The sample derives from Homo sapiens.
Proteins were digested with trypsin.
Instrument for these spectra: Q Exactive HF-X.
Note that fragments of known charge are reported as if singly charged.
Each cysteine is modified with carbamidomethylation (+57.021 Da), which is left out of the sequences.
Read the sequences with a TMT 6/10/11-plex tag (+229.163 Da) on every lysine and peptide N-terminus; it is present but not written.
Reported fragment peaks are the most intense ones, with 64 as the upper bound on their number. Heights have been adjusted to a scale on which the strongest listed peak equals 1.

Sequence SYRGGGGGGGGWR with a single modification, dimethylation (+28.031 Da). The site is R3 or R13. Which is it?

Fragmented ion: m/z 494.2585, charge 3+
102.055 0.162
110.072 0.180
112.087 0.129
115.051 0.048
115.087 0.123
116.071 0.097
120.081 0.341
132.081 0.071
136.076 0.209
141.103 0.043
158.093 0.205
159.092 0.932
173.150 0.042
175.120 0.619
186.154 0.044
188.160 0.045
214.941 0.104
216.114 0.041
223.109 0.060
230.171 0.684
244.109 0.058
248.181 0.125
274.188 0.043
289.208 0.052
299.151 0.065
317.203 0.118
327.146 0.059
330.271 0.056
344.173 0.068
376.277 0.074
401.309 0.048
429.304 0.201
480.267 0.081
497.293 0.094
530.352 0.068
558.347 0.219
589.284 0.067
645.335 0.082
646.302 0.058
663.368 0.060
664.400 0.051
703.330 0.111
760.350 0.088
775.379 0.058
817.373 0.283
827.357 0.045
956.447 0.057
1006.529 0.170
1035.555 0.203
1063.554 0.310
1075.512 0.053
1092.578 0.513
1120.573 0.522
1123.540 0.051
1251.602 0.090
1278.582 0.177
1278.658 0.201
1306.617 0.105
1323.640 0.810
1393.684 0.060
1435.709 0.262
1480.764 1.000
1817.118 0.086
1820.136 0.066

R3 is the site: SYR[Dimethyl]GGGGGGGGWR. The observation of y1+ at 175.120, b10+ at 1063.554 and b11+ at 1120.573 is consistent with R3 and inconsistent with R13.

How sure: 90%
Peak labels: 112.087 -> immonium R-NH3; 136.076 -> immonium Y; 158.093 -> y1-NH3+; 159.092 -> immonium W; 175.120 -> y1+; 230.171 -> tag ion; 289.208 -> a1+; 317.203 -> b1+; 344.173 -> y2-NH3+; 480.267 -> b2+; 589.284 -> y6+; 646.302 -> y7+; 664.400 -> b3+; 703.330 -> y8+; 760.350 -> y9+; 817.373 -> y10+; 1006.529 -> b9+; 1035.555 -> a10+; 1063.554 -> b10+; 1092.578 -> a11+; 1120.573 -> b11+; 1480.764 -> precursor+